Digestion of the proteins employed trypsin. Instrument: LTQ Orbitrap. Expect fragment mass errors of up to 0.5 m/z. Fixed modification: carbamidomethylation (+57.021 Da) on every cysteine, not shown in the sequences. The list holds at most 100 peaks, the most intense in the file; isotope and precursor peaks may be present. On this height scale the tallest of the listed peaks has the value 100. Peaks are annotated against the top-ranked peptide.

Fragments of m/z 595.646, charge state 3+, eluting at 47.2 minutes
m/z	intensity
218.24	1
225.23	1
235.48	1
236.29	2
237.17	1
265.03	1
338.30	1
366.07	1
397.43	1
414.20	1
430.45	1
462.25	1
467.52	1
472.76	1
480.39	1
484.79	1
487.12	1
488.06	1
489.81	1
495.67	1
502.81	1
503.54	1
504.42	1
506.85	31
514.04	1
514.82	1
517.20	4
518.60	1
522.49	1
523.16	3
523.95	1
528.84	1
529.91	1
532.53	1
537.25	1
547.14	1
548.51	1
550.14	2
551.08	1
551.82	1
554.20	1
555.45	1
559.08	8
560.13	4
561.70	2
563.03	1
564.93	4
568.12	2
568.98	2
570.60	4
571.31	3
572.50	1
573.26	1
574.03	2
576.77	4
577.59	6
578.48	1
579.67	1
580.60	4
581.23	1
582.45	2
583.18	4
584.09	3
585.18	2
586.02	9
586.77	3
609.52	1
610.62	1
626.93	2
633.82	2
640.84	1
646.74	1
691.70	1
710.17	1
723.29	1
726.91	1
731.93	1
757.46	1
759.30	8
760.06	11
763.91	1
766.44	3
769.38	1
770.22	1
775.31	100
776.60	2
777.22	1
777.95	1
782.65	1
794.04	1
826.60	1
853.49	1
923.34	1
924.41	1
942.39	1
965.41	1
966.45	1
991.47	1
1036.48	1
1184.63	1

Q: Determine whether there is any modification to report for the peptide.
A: Yes, the peptide is modified: a heavy SILAC label on K2 and a heavy SILAC label on R16.

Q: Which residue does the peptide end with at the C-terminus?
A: It is arginine (R).

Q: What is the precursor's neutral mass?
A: The neutral mass is 1783.916 Da, from (m/z − 1.00728) × 3.

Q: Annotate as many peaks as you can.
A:
m/z 775.31: y_14 2+
m/z 236.29: b_2
m/z 766.44: y_14-H2O 2+

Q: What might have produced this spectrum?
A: TK[Label:13C(6)]PADMVIEAYGHGQR[Label:13C(6)]
Conf.: 0.99

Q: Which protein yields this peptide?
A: Pyridoxal phosphate homeostasis protein (Plpbp, Q9Z2Y8), residues 48 to 63.

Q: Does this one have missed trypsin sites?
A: None present.

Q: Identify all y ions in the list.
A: y14.